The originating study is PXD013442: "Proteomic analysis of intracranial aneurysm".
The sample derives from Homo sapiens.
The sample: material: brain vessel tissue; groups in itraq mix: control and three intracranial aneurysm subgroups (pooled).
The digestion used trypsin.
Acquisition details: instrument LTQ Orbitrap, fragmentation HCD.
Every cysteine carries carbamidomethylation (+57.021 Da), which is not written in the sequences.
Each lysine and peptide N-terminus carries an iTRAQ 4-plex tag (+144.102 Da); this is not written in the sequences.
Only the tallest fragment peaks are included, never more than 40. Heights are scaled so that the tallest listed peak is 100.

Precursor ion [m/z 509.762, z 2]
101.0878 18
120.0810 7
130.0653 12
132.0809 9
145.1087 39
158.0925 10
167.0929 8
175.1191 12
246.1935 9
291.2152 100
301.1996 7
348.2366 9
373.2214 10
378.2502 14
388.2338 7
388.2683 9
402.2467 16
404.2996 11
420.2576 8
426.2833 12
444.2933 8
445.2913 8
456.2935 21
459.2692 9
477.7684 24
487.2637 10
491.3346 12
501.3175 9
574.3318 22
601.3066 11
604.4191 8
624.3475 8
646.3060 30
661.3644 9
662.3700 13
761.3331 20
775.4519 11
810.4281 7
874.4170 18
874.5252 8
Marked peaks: 175.12: y1 | 646.31: y5 | 761.33: y6 | 373.22: b2 | 487.26: b3 | 601.31: b4 | 158.09: y1-NH3 | 459.27: a3 | 145.11: cleaved tag
What it could be:
1. LDNNWGR [confident]
Mods: only the fixed ones
Molecular formula: C41[13C]3H67N14[15N]O13
Intensity explained: 25%
Backbone bonds with an ion: 5 of 6
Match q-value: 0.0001
Order not fixed by the main ion series: W5-G6